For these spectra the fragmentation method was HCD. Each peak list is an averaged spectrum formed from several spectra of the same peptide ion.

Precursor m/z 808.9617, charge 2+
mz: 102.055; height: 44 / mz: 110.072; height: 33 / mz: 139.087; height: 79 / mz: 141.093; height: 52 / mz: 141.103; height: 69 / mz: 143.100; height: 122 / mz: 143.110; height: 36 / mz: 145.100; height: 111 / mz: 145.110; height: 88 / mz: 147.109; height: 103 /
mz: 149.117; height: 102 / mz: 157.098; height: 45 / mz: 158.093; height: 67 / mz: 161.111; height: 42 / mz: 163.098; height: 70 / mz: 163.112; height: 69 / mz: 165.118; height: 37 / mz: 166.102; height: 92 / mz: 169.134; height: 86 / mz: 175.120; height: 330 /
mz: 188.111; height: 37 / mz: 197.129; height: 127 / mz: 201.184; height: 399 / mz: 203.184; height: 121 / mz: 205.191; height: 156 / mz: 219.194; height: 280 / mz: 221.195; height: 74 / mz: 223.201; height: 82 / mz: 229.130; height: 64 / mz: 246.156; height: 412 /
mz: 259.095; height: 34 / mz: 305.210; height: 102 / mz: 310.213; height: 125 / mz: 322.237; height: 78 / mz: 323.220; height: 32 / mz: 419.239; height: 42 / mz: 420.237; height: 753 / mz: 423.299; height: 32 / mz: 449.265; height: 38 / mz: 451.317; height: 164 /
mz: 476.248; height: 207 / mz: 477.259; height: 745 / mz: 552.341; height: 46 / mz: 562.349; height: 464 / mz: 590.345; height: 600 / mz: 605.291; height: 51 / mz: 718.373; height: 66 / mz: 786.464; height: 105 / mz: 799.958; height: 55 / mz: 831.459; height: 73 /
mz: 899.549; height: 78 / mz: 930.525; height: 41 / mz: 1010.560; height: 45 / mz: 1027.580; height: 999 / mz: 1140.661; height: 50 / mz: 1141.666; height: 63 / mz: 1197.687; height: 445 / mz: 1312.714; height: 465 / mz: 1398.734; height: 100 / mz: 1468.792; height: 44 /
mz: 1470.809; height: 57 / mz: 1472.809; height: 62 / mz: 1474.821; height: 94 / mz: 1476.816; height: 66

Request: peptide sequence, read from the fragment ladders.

The precursor, m/z 808.9617 with charge state 2+, has neutral mass 1615.909 Da.

y fragments, read from the C-terminus, starting with one water and one proton (19.018):
y1 175.120: +156.102 = R
y2 246.156: +71.036 = A
y4 476.248: +230.092 = a gap that could be E + T, or M + V
y5 605.291: +129.043 = E
y6 718.373: +113.082 = L/I
y7 831.459: +113.086 = L/I
y8 930.525: +99.066 = V
y9 1027.580: +97.055 = P
y10 1140.661: +113.081 = L/I
y11 1197.687: +57.026 = G
From the last y ion to the whole peptide (MH+): 419.23 = D with the terminal +304.21

In the b series, reading runs from the N-terminus and begins at a proton (1.007):
b1 420.237: +419.230 = D with the terminal +304.21
b2 477.259: +57.022 = G
b3 590.345: +113.086 = L/I
b5 786.464: +196.119 = a gap that could be P + V
b6 899.549: +113.085 = L/I
b8 1141.666: +242.117 = a gap that could be E + L/I, or N + Q

What the steps support is (+304.21)-DGLPVLLE{230.092}AR; they leave the rest open. Leu and Ile weigh the same, so both are written L.

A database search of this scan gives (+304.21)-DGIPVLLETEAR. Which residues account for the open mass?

230.092 = TE (calculated 230.090)
The peptide's calculated mass is 1615.909 Da.

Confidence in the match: 99%
Peak annotations: {"y1": 175.120, "y2": 246.156, "y4": 476.248, "y5": 605.291, "y6": 718.373, "y7": 831.459, "y8": 930.525, "y9": 1027.580, "y10": 1140.661, "y11": 1197.687, "b1": 420.237, "b2": 477.259, "b3": 590.345, "b5": 786.464, "b6": 899.549, "b8": 1141.666, "y1-NH3": 158.093, "y2-NH3": 229.130, "y9-NH3": 1010.560, "a2": 449.265, "a3": 562.349, "precursor-H2O^2": 799.958, "internal-PV-CO": 169.134, "internal-PV": 197.129, "internal-IPV": 310.213, "internal-IPVL": 423.299, "internal-PVLLE": 552.341, "E immonium": 102.055, "tag ion": 305.210}